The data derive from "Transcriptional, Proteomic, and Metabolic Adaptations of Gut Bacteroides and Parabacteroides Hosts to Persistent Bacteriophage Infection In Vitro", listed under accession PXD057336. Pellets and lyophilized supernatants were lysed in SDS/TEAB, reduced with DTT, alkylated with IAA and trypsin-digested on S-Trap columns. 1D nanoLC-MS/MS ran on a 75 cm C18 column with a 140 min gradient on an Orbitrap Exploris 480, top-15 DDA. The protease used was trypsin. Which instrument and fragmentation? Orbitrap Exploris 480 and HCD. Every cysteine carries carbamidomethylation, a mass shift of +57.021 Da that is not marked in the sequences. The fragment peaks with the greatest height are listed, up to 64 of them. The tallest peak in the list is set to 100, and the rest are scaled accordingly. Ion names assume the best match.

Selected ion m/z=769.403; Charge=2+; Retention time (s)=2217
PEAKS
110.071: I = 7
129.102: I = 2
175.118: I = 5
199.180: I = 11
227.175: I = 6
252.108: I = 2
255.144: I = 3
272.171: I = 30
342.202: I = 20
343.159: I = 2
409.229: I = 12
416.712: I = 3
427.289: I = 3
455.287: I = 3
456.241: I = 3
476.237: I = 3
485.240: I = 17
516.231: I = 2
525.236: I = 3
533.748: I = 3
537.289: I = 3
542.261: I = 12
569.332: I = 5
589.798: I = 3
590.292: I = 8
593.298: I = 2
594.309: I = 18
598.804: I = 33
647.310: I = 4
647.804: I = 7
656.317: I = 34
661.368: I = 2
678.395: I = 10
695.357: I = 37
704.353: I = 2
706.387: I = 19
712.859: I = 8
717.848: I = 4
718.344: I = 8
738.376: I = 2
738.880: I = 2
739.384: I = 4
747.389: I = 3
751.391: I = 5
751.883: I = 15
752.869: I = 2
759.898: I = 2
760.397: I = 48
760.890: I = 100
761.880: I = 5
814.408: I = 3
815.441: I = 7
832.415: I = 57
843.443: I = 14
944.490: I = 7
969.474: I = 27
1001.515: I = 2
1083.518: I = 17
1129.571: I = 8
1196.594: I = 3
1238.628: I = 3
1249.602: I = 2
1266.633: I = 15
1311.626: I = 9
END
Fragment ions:
mz,ion
175.118,y1
272.171,y2
409.229,y3
537.289,y4
594.309,y5
695.357,y6
832.415,y7
416.712,y7++
969.474,y8
485.240,y8++
1083.518,y9
542.261,y9++
1196.594,y10
598.804,y10++
1311.626,y11
656.317,y11++
712.859,y12++
227.175,b2
342.202,b3
455.287,b4
569.332,b5
706.387,b6
843.443,b7
944.490,b8
1001.515,b9
1129.571,b10
1266.633,b11
255.144,y2-NH3
814.408,y7-H2O
476.237,y8-H2O++
533.748,y9-NH3++
589.798,y10-H2O++
590.292,y10-NH3++
647.310,y11-H2O++
647.804,y11-NH3++
1249.602,b11-NH3
199.180,a2
427.289,a4
678.395,a6
1238.628,a11
760.397,precursor-H2O++
760.890,precursor-NH3++
252.108,int. NH
343.159,int. DLN
456.241,int. IDLN
110.071,imm(H)
Peptide call: LIDLNHHTGQHPR (confidence 99%)
Chemical formula: C66H104N24O19; Intensity explained: 90%; Order taken from the database: none